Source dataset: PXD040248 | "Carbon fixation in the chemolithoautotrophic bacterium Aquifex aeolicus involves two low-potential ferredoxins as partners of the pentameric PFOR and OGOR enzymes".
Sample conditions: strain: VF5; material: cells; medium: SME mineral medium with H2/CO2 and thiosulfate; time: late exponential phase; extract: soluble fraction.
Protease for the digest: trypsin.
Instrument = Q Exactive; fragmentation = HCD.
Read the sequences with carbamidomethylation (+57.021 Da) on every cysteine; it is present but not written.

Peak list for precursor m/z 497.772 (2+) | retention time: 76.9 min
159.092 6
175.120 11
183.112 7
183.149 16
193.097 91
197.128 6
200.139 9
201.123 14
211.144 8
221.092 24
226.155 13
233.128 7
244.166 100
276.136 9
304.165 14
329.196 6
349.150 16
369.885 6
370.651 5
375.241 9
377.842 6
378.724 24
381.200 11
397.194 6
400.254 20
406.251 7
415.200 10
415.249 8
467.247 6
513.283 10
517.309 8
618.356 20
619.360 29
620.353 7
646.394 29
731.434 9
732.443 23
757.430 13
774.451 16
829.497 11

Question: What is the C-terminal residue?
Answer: Lysine, K.

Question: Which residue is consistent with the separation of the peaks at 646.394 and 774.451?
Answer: The step is 128.057; glutamine (Q) has residue mass 128.059 and matches it.

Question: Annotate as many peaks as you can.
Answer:
  244.166 y2
  400.254 y4
  646.394 y6
  774.451 y7
  221.092 b2
  349.150 b3
  226.155 y2-H2O
  757.430 y7-NH3
  193.097 a2
  197.128 internal VP
  276.136 internal QF
  304.165 internal FVG

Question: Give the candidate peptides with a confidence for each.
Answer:
- GYQFVGVPK: 0.99

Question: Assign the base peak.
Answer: The signal at m/z 244.166 is annotated y2: the last 2 residues (PK), charge 1+.

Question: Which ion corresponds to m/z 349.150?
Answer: The peak at m/z 349.150 belongs to b3, i.e. the first 3 residues (GYQ), charge 1+.